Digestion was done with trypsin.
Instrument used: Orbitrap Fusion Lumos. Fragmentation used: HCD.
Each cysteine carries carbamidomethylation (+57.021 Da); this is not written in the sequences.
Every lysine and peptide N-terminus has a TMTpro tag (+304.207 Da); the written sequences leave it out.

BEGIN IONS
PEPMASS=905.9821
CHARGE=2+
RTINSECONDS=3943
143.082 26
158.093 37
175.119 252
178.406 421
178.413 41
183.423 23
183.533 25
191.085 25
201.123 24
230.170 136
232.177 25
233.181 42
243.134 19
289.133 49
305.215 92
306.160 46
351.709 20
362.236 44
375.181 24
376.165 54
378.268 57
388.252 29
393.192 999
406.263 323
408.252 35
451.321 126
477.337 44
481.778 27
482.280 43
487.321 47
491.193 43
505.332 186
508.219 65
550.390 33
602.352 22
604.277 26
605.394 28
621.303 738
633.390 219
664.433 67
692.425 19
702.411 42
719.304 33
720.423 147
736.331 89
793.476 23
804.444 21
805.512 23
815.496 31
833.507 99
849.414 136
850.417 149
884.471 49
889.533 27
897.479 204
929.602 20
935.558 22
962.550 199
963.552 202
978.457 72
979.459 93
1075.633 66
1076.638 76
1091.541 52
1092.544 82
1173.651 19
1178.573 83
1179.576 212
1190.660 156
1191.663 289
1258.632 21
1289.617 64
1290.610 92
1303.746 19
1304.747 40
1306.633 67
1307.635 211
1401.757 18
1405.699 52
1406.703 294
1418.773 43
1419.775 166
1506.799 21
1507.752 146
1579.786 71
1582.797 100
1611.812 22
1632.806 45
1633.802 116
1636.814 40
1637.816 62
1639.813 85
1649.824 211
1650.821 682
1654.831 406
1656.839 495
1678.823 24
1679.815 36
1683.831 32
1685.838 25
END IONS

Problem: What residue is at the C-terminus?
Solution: R = arginine.

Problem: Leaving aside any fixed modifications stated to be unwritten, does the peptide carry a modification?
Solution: No, none.

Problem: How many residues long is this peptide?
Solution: 13 residues long.

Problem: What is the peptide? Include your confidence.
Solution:
1. TVQSLEIDLDSMR (prob. 0.99)

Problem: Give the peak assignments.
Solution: 175.119 y1; 306.160 y2; 393.192 y3; 508.219 y4; 621.303 y5; 736.331 y6; 849.414 y7; 978.457 y8; 1091.541 y9; 1178.573 y10; 1306.633 y11; 1405.699 y12; 406.263 b1; 505.332 b2; 633.390 b3; 720.423 b4; 833.507 b5; 962.550 b6; 1075.633 b7; 1190.660 b8; 1303.746 b9; 1418.773 b10; 158.093 y1-NH3; 289.133 y2-NH3; 375.181 y3-H2O; 376.165 y3-NH3; 491.193 y4-NH3; 604.277 y5-NH3; 719.304 y6-NH3; 1289.617 y11-NH3; 487.321 b2-H2O; 702.411 b4-H2O; 815.496 b5-H2O; 1401.757 b10-NH3; 378.268 a1; 477.337 a2; 605.394 a3; 692.425 a4; 805.512 a5; 201.123 int. SL; 243.134 int. LE; 305.215 cleaved tag; 963.552 b6 isotope; 1076.638 b7 isotope; 1290.610 y11-NH3 isotope

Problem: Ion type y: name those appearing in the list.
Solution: y1, y2, y3, y4, y5, y6, y7, y8, y9, y10, y11 and y12.

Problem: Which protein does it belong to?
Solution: Keratin, type I cytoskeletal 18 (KRT18, P05783), residues 302 to 314.